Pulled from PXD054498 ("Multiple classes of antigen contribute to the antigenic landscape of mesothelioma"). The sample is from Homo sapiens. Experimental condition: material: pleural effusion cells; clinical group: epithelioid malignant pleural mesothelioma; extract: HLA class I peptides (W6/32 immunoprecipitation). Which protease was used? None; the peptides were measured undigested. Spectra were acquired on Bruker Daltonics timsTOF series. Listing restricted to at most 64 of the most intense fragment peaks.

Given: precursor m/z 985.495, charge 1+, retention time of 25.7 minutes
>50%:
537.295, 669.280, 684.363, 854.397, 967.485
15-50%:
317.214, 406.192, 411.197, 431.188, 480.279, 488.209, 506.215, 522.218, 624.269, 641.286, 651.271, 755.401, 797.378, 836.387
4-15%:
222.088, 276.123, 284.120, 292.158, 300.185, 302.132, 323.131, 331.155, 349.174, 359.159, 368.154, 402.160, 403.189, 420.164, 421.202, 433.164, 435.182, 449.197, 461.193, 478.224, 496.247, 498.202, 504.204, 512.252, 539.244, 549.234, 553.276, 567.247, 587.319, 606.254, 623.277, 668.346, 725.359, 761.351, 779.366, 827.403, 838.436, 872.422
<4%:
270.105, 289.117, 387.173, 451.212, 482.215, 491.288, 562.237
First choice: ETAFGYKGL
Confidence: very high
Modified residues: none; Chemical formula: C46H68N10O14; Monoisotopic mass: 984.4916 Da; Share of listed intensity explained: 73%; Taxon: Homo sapiens; Neutral mass: 984.488 Da
Identified fragments: 317.214: y3 +KGL, 480.279: y4 +Y, 537.295: y5 +G, 684.363: y6 +F, 755.401: y7 +A, 302.132: b3 +ETA, 449.197: b4 +F, 506.215: b5 +G, 669.280: b6 +Y, 797.378: b7 +K, 854.397: b8 +G, 838.436: y8-18, 431.188: b4-18, 488.209: b5-18, 651.271: b6-18, 779.366: b7-18, 836.387: b8-18, 421.202: a4, 478.224: a5, 641.286: a6, 967.485: parent-18, 292.158: int YK, 368.154: int FGY, 496.247: int FGYK